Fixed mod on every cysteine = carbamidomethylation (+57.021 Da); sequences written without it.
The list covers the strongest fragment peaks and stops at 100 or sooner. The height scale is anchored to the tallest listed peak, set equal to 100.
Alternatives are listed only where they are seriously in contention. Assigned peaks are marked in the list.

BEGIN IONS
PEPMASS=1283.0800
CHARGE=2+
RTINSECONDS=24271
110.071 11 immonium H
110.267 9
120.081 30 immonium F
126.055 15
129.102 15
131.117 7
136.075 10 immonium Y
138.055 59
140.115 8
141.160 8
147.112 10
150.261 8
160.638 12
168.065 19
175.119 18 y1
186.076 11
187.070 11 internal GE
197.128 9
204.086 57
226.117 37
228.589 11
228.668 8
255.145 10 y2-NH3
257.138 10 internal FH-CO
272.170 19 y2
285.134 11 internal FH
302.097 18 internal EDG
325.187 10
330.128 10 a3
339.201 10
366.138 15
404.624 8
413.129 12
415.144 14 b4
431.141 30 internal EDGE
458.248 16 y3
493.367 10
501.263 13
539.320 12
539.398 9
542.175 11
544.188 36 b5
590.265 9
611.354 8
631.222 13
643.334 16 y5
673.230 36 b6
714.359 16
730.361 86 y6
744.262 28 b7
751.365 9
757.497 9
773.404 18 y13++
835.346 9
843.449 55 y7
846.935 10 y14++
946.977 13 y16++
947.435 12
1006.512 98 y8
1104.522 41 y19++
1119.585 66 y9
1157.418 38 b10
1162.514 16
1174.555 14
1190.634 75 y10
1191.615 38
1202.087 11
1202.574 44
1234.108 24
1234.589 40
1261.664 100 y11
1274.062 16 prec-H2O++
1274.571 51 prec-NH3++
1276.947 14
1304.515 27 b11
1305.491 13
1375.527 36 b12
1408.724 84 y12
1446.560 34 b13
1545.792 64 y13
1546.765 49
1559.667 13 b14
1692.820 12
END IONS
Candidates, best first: {"[+42.0106]-AEDGEEAEFHFAALYISGQWPR": "90%"}
Monoisotopic mass: 2564.1608 Da
Share of listed intensity explained: 62%
Stretches of unproven order: A1-D3, G18-Q19

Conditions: Source organism: Homo sapiens. The sample: material: ejaculated spermatozoa. Fragmentation mode: HCD.